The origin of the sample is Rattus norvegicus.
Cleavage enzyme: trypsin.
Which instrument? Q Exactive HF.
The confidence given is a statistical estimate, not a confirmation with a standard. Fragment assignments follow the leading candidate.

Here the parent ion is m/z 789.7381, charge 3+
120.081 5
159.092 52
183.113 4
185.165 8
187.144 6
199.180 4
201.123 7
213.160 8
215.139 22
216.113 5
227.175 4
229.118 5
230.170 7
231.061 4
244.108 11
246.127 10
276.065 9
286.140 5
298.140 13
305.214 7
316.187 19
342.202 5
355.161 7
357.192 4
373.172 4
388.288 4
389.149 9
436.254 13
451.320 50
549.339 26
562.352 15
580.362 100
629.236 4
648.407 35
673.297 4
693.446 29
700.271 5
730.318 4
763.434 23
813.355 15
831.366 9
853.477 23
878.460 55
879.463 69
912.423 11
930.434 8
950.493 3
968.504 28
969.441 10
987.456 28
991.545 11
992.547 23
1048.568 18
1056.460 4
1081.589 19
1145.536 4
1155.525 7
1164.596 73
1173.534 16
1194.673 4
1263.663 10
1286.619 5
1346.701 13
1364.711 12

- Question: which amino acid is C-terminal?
  Residue: lysine (K).

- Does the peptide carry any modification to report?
  Yes, the peptide bears carbamidomethylation on C4, carbamidomethylation on C16 and a TMTpro tag on K19.

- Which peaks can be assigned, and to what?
  451.320 = y1; 580.362 = y2; 693.446 = y3; 853.477 = y4; 968.504 = y5; 1081.589 = y6; 1194.673 = y7; 213.160 = b2; 673.297 = b7; 730.318 = b8; 831.366 = b9; 930.434 = b10; 987.456 = b11; 1173.534 = b12; 1286.619 = b13; 562.352 = y2-H2O; 950.493 = y5-H2O; 813.355 = b9-H2O; 912.423 = b10-H2O; 969.441 = b11-H2O; 1155.525 = b12-H2O; 185.165 = a2; 1145.536 = a12; 183.113 = internal TV-H2O; 199.180 = internal IL-CO; 201.123 = internal TV; 216.113 = internal GW-CO; 227.175 = internal IL; 229.118 = internal LD; 244.108 = internal GW; 276.065 = internal DC[+57.0215]; 342.202 = internal ILD; 357.192 = internal GWI; 373.172 = internal DGTV; 389.149 = internal LDC[+57.0215]; 159.092 = Imm-W; 305.214 = cleaved tag

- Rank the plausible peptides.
  VLAC[+57.0215]GGDGTVGWILDC[+57.0215]IEK[+304.2071] 0.99

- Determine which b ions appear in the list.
  b2, b7, b8, b9, b10, b11, b12 and b13.